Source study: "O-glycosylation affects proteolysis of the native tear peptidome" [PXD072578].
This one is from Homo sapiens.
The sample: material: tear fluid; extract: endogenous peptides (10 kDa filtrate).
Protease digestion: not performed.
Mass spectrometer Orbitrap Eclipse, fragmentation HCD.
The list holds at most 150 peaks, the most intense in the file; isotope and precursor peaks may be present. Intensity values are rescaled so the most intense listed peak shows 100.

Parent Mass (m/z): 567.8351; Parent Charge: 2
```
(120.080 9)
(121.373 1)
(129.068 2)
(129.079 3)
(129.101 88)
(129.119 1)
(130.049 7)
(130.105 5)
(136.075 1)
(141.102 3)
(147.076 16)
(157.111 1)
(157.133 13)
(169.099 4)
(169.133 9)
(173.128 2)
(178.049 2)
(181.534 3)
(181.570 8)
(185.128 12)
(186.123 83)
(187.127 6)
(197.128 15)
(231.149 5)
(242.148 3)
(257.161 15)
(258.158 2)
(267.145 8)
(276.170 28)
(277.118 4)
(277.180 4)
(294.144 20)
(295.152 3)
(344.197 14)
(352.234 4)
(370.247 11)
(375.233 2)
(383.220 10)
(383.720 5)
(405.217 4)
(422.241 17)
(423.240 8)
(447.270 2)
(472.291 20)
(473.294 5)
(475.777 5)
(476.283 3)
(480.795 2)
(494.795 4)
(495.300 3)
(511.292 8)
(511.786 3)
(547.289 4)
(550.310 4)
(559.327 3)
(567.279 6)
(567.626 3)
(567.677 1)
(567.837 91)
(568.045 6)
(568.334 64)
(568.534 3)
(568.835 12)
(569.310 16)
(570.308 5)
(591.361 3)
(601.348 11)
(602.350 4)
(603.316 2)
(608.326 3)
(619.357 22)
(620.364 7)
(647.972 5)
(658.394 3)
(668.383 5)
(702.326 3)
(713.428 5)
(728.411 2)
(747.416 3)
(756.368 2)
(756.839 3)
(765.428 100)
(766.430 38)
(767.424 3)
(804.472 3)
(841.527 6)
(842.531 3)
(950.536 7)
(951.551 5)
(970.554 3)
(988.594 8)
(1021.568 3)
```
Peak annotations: 120.08 immonium F; 130.05 y1-NH3; 147.08 y1; 157.13 a2; 169.13 internal PV-CO; 185.13 b2; 186.12 internal GK; 187.13 internal GK isotope; 197.13 internal PV; 242.15 b3; 257.16 internal AGK; 276.17 internal FK; 277.12 y2-NH3; 294.14 y2; 344.20 internal PVF; 352.23 b4-H2O; 370.25 b4; 383.22 y6++; 383.72 y6++ isotope; 405.22 y3-NH3; 422.24 y3; 423.24 internal FKF; 447.27 y7++; 472.29 internal KPVF; 473.29 internal KPVF isotope; 475.78 y8++; 476.28 y8++ isotope; 494.80 b9++; 495.30 b9++ isotope; 511.29 y9++; 559.33 precursor-NH3++; 567.84 precursor++; 568.33 precursor++ isotope; 568.84 precursor++ 2nd isotope; 619.36 internal PVFKF; 620.36 internal PVFKF isotope; 668.38 y5; 713.43 b7; 765.43 y6; 766.43 y6 isotope; 841.53 b8; 842.53 b8 isotope; 950.54 y8; 988.59 b9; 1021.57 y9
Peptide call: LAGKPVFKFQ - 0.99
PTMs: none
Formula: C56H87N13O12
Theoretical neutral mass: 1133.6597 Da
Bonds covered: 8 of 9
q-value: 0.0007
Protein: Secretoglobin family 1D member 1 (SCGB1D1, O95968)
Protein positions: 36-45
Order not fixed by the main ion series: V6-F7